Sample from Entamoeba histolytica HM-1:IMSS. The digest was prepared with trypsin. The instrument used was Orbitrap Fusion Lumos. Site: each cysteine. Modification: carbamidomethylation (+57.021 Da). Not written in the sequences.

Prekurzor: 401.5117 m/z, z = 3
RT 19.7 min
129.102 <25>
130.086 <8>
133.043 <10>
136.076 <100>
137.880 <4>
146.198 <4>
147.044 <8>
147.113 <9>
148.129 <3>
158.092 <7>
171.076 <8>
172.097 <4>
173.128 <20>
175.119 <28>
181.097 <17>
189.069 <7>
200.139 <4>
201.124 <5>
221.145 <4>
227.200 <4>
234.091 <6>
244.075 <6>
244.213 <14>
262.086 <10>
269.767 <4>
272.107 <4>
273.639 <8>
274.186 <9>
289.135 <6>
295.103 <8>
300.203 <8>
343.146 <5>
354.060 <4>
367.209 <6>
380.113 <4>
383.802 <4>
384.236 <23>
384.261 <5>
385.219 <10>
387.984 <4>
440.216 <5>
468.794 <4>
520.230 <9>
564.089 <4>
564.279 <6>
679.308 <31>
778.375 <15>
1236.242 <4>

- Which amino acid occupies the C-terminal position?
  K, that is, lysine.

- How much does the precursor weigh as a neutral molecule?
  Mass (neutral) 1201.513 Da, computed as (m/z − 1.00728) × 3.

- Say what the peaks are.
  imm. Y 136.08, y5+ 679.31, y1-H2O+ 129.10, y6+ 778.38, imm. C(cam) 133.04, y8++ 520.23, y1+ 147.11, y4-H2O++ 273.64, y1-NH3+ 130.09, y4+ 564.28, y7++ 440.22

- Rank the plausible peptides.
  1) YCTVDECKK, almost certain, 99%

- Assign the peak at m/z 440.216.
  m/z: 440.216 | Ion: y7++ | Description: the last 7 residues (TVDECKK), charge 2+

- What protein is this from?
  Polyadenylate-binding protein, putative (EHI_033250, C4M6Y2), residues 150 to 158.